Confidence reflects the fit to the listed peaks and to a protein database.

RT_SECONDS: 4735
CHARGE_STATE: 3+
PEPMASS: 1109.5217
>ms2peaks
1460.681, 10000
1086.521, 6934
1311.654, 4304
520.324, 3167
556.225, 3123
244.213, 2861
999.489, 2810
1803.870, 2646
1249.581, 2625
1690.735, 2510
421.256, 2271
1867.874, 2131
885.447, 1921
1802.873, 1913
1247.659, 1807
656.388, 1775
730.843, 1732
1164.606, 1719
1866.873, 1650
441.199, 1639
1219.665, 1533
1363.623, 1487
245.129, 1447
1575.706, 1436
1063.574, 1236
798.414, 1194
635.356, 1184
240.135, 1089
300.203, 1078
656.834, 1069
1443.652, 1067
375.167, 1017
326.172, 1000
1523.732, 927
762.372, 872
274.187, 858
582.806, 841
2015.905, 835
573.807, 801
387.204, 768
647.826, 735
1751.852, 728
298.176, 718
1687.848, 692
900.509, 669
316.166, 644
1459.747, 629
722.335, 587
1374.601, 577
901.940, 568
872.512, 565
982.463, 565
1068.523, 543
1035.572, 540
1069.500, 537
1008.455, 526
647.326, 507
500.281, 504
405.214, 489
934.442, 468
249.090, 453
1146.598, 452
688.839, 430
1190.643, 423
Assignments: 274.187 (y2), 421.256 (y3), 520.324 (y4), 635.356 (y5), 798.414 (y6), 885.447 (y7), 999.489 (y8), 1086.521 (y9), 1249.581 (y10), 1363.623 (y11), 1460.681 (y12), 730.843 (y12^2), 1575.706 (y13), 1690.735 (y14), 2015.905 (y17), 1008.455 (y17^2), 245.129 (b2), 316.166 (b3), 387.204 (b4), 656.388 (b6), 900.509 (b8), 1063.574 (b9), 1311.654 (b11), 1523.732 (b13), 762.372 (b13^2), 1751.852 (b15), 1866.873 (b16), 982.463 (b17^2), 1069.500 (y9-NH3), 1443.652 (y12-NH3), 722.335 (y12-NH3^2), 573.807 (b10-H2O^2), 1247.659 (b11-CH4SO), 647.326 (b11-H2O^2), 1687.848 (b15-CH4SO), 1802.873 (b16-CH4SO), 872.512 (a8), 1035.572 (a9), 240.135 (internal PAA), 249.090 (internal TM(ox)), 326.172 (internal PDI), 375.167 (internal PNY), 441.199 (internal PDID), 556.225 (internal PDIDD), 647.826 (b11-H2O^2 13C), 1803.870 (b16-CH4SO 13C), 1867.874 (b16 13C)
Leading candidate: FPAAIRPFYTM(ox)PDIDDPNYSNSYDVFVR
Probability correct: 0.99
Modified residues: oxidation on M11
Formula: C153H216N36O46S
Calculated mass: 3325.5390 Da
Mass error: +1.3 ppm
Matched intensity: 84%
Bonds covered: 21 of 27
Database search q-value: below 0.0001
Protein match: aspartate--tRNA ligase (EHI_175050, C4LZN0)
Species: Entamoeba histolytica
Measured neutral mass: 3325.543 Da

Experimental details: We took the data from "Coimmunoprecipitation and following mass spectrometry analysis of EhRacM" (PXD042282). The material is from Entamoeba histolytica HM-1:IMSS. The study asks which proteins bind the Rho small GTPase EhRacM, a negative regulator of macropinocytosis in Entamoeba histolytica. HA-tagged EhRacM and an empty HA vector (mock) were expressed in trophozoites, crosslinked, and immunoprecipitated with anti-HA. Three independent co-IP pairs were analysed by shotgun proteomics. The sample: strain: HM-1:IMSS; material: trophozoites; genotype: empty vector (pEhEx-HA mock); treatment: DSP crosslinking; medium: BIS medium; extract: anti-HA co-immunoprecipitation eluate. Digest: trypsin. Mass spectrometer: Orbitrap Fusion Lumos.